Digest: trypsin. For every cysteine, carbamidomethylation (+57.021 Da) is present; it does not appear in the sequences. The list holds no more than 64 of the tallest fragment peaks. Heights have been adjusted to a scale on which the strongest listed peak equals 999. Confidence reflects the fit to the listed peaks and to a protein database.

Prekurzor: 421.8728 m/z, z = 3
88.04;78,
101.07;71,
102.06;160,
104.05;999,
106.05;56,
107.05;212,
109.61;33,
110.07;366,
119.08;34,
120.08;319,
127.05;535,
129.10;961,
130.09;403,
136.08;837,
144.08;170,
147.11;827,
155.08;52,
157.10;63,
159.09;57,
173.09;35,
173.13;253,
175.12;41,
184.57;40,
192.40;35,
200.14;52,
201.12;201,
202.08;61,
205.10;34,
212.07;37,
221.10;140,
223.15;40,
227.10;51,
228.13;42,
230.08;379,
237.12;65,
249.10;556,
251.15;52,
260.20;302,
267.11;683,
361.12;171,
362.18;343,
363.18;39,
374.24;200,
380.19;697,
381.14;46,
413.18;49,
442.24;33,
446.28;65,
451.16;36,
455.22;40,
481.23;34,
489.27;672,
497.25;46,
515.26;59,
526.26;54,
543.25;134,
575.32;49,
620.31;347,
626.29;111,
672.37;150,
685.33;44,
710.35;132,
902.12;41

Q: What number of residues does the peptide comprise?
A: A total of 10 residues.

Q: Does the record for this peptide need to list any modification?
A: Negative.

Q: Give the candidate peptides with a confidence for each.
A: EHLYTMDNLK - near certain, 99%

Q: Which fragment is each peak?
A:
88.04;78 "imm. D",
101.07;71 "unassigned",
102.06;160 "a1",
104.05;999 "imm. M",
106.05;56 "unassigned",
107.05;212 "unassigned",
109.61;33 "unassigned",
110.07;366 "imm. H",
119.08;34 "unassigned",
120.08;319 "unassigned",
127.05;535 "unassigned",
129.10;961 "y1-H2O",
130.09;403 "y1-NH3",
136.08;837 "imm. Y",
144.08;170 "unassigned",
147.11;827 "y1",
155.08;52 "unassigned",
157.10;63 "unassigned",
159.09;57 "unassigned",
173.09;35 "unassigned",
173.13;253 "unassigned",
175.12;41 "unassigned",
184.57;40 "unassigned",
192.40;35 "unassigned",
200.14;52 "int. NL-CO",
201.12;201 "unassigned",
202.08;61 "int. DN-CO",
205.10;34 "unassigned",
212.07;37 "unassigned",
221.10;140 "unassigned",
223.15;40 "int. HL-CO",
227.10;51 "unassigned",
228.13;42 "int. NL",
230.08;379 "int. DN",
237.12;65 "unassigned",
249.10;556 "b2-H2O",
251.15;52 "int. HL",
260.20;302 "y2",
267.11;683 "b2",
361.12;171 "int. MDN",
362.18;343 "b3-H2O",
363.18;39 "unassigned",
374.24;200 "y3",
380.19;697 "b3",
381.14;46 "unassigned",
413.18;49 "unassigned",
442.24;33 "unassigned",
446.28;65 "unassigned",
451.16;36 "unassigned",
455.22;40 "unassigned",
481.23;34 "unassigned",
489.27;672 "y4",
497.25;46 "unassigned",
515.26;59 "a4",
526.26;54 "unassigned",
543.25;134 "b4",
575.32;49 "unassigned",
620.31;347 "y5",
626.29;111 "b5-H2O",
672.37;150 "unassigned",
685.33;44 "unassigned",
710.35;132 "unassigned",
902.12;41 "unassigned"

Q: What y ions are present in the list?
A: y1, y2, y3, y4 and y5.

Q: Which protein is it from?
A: Protein translocase subunit SecA (secA, O25475, Helicobacter pylori), residues 733 to 742.